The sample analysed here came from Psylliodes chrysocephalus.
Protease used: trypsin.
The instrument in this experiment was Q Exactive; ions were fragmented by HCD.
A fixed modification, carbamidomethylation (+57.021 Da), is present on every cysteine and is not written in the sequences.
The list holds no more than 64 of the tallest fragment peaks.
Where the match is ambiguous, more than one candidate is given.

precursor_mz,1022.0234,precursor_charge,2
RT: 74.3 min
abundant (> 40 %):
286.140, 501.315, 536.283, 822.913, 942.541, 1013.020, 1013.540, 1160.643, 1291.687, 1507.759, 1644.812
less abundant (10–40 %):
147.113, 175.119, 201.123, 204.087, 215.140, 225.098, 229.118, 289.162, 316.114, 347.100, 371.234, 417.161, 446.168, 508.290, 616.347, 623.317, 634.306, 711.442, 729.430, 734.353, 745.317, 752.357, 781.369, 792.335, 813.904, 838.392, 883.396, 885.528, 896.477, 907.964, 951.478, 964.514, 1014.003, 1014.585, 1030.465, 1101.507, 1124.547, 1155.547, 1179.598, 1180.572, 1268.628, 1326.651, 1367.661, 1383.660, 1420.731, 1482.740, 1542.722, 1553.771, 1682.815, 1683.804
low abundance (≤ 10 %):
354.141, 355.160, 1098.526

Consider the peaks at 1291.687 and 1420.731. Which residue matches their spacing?
A residue mass of 129.043, that of glutamate (E), matches the observed gap of 129.044.

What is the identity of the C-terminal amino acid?
Arginine, R.

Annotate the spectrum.
822.913: y15^2+
1507.759: y14
501.315: y4
942.541: y9
536.283: b5
286.140: b3
1160.643: y11
1291.687: y12
1013.020: precursor-H2O^2+
1644.812: y15
1420.731: y13
883.396: b8
752.357: b7
623.317: b6
175.119: y1
964.514: y18^2+
1030.465: b9
813.904: y15-H2O^2+
1101.507: b10
616.347: y5
229.118: b2
907.964: y17^2+
508.290: a5
729.430: y6
734.353: b7-H2O
289.162: y2
225.098: int. HS
885.528: y8
1542.722: b15
201.123: a2
354.141: int. HSE

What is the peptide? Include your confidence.
1. DLGIHSEMFAGGVIDLVNR	firm

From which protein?
Acetyl-CoA hydrolase (PSYICH_LOCUS1176, A0A9P0CIF1), residues 271 to 289.